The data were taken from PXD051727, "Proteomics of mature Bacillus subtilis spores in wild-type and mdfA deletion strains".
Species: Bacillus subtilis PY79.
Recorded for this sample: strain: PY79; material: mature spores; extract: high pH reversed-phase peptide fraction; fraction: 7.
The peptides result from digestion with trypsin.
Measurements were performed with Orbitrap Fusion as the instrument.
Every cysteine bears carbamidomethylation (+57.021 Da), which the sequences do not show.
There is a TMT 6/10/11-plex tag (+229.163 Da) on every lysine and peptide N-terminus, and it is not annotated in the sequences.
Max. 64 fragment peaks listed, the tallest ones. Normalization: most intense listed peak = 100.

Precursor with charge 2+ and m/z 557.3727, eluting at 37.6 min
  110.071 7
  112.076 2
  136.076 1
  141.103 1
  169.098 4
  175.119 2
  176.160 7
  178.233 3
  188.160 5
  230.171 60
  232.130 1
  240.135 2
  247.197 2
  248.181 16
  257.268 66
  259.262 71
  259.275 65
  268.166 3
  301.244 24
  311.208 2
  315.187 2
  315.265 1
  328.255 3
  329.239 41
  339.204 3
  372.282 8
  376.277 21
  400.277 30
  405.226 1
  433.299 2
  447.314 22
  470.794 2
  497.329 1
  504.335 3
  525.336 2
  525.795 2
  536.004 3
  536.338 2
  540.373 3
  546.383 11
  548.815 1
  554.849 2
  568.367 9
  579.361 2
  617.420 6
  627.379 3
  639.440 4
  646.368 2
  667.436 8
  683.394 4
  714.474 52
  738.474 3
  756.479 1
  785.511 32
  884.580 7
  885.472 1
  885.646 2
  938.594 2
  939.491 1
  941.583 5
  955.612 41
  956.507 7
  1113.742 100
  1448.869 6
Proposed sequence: VAPAVAK [near certain]
Error: -1.3 ppm
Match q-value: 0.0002
Protein: Bifunctional malic/malolactic enzyme (ytsJ, O34962)
Species: Bacillus subtilis
Neutral mass: 1112.731 Da
Stretches of unproven order: none
Labelled peaks: 230.17: cleaved tag; 240.14: internal-APA; 268.17: internal-PAV; 301.24: a1; 329.24: b1; 339.20: internal-APAV; 372.28: a2; 376.28: y1; 400.28: b2; 447.31: y2; 497.33: b3; 540.37: a4; 546.38: y3; 568.37: b4; 617.42: y4; 639.44: a5; 667.44: b5; 714.47: y5; 738.47: b6; 785.51: y6; 1113.74: p